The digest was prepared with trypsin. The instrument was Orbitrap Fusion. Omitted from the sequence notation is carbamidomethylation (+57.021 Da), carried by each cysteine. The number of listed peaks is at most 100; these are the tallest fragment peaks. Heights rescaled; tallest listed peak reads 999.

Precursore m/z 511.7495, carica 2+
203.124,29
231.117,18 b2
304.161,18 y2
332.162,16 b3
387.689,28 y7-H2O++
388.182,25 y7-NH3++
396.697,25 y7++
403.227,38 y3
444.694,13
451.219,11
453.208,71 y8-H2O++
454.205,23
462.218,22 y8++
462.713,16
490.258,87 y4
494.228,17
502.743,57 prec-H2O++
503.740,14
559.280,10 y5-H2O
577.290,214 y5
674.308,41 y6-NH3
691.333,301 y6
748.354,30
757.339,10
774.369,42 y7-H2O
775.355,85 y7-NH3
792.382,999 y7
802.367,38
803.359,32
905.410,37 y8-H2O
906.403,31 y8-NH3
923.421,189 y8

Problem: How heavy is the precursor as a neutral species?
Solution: First m/z − 1.00728, then × 2: 1021.484 Da.

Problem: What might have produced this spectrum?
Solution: VMTNSSVER
Est. probability: 0.99